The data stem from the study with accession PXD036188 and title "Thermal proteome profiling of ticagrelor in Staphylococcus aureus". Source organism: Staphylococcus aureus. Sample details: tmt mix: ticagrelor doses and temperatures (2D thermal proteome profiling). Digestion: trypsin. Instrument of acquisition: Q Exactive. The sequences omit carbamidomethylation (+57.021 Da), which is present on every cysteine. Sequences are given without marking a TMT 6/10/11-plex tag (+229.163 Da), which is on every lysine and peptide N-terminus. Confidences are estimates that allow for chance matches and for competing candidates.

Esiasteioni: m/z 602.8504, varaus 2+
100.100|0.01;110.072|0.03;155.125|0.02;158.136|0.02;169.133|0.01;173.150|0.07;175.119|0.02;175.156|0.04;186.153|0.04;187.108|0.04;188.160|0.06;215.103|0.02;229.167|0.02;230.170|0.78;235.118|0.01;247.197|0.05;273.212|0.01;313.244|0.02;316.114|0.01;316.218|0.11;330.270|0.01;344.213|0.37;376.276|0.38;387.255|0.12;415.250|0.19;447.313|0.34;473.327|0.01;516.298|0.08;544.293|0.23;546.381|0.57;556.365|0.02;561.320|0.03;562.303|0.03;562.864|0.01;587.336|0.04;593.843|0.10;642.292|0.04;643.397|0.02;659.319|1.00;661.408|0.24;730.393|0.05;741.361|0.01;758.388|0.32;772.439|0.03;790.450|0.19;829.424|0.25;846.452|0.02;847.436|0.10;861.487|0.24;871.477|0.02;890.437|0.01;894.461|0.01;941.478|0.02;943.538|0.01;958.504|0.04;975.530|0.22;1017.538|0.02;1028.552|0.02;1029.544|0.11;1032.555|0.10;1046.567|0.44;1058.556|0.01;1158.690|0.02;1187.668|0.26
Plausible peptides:
  NAEDVAK, 99%
Modified residues: only the fixed ones
Mass error: -0.2 ppm
Explained intensity: 74%
Bonds covered: 6 of 6
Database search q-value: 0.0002
From protein: Small ribosomal subunit protein uS5 (rpsE, P66578)
Residues: 149-155
Taxon: Staphylococcus aureus
Measured neutral mass: 1203.686 Da
Ion assignments:
m/z 376.276: y1
m/z 447.313: y2
m/z 546.381: y3
m/z 661.408: y4
m/z 790.450: y5
m/z 861.487: y6
m/z 344.213: b1
m/z 415.250: b2
m/z 544.293: b3
m/z 659.319: b4
m/z 758.388: b5
m/z 829.424: b6
m/z 643.397: y4-H2O
m/z 772.439: y5-H2O
m/z 642.292: b4-NH3
m/z 741.361: b5-NH3
m/z 316.218: a1
m/z 387.255: a2
m/z 516.298: a3
m/z 730.393: a5
m/z 593.843: parent-H2O++
m/z 187.108: int(DV-CO)
m/z 215.103: int(DV)
m/z 316.114: int(AED)
m/z 230.170: intact tag